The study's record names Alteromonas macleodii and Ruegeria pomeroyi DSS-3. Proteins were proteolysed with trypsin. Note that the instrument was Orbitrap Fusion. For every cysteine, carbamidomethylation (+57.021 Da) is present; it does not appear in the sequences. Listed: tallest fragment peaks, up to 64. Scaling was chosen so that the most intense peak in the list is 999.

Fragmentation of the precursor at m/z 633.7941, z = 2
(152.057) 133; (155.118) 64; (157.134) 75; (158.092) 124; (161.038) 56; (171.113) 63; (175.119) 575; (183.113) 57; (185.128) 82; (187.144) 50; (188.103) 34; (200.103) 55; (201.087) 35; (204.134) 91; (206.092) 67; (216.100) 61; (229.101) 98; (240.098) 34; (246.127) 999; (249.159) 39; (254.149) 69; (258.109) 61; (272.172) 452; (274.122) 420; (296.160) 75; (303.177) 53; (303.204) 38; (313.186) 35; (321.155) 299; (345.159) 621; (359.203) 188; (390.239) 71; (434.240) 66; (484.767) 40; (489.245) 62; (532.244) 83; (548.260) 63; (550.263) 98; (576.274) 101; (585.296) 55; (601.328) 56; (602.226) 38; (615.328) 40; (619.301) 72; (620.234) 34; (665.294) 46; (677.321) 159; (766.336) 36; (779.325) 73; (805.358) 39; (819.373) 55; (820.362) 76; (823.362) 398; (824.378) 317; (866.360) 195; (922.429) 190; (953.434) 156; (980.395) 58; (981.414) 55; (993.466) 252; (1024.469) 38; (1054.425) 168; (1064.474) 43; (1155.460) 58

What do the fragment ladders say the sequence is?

The 2+ precursor at m/z 633.7941 corresponds to a neutral mass of 1265.574 Da.

y ladder from the C-terminus, baseline water + proton = 19.018:
y2 204.134: +185.116 = a gap, perhaps G + K
y3 303.204: +99.070 = V
y4 390.239: +87.035 = S
y5 550.263: +160.024 = C(+57.02)
y6 665.294: +115.031 = D
y7 766.336: +101.042 = T
y8 823.362: +57.026 = G
y9 922.429: +99.067 = V
y10 993.466: +71.037 = A
From the final y ion to the whole peptide (MH+): 273.11 = a gap, perhaps C(+57.02) + L/I, or S + W

b series | from N-terminus | start H+ (1.007):
b2 274.122: +273.115 = a gap, perhaps C(+57.02) + L/I, or S + W
b3 345.159: +71.037 = A

These steps get as far as (273.115 Da)AVGTDCSV(185.116 Da), leaving the gaps open.

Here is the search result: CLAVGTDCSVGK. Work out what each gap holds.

C[+57.0215]L accounts for the 273.115 gap (calc. 273.115).
GK accounts for the 185.116 gap (calc. 185.116).
Total: 1265.574 Da calculated, 1265.574 Da from the precursor.

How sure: 0.99
Assigned peaks: y2 (204.134) | a2 (246.127) | b2 (274.122) | y3 (303.204) | b3 (345.159) | y4 (390.239) | y5 (550.263) | y6 (665.294) | y7 (766.336) | y8-18 (805.358) | y8 (823.362) | y9 (922.429) | y10 (993.466)
Likely interfering peptide: LAQEFTSGEGAR/2 at m/z 633.31, with y1 (175.119) | b2 (185.128) | y3 (303.177) | b3 (313.186) | y5 (489.245) | y6 (576.274) | y7 (677.321) | y9 (953.434)